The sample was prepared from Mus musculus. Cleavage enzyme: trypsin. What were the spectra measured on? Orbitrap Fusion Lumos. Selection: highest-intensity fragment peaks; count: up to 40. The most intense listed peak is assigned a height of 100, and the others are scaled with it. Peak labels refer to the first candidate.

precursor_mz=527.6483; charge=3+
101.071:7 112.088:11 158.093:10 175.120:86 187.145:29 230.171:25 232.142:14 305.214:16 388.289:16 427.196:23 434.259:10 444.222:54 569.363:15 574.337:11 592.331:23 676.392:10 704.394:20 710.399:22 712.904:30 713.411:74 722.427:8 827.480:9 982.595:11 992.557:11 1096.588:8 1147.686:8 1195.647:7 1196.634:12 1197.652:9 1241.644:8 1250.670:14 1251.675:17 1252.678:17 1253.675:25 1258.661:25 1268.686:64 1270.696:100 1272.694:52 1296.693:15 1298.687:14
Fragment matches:
- 112.088: imm. R-NH3
- 158.093: y1-NH3
- 175.120: y1
- 305.214: intact tag
- 427.196: y4-NH3
- 434.259: b1
- 444.222: y4
- 569.363: b5²⁺
- 592.331: b3
- 1147.686: y8
Candidate sequences:
1) [TMTpro]-EGTIK[TMTpro]PGDR | 0.99
Molecular formula: C56[13C]14H119N15[15N]4O21 | Error: +3.3 ppm | Share of listed intensity explained: 27% | Bonds covered: 4 of 8 | Protein match: Glutamate receptor-interacting protein 1 (Grip1, Q925T6) | Position in protein: 194-202 | Neutral mass: 1579.923 Da | Residues the ladder does not order: G2-T3, I4-K5, P6-D8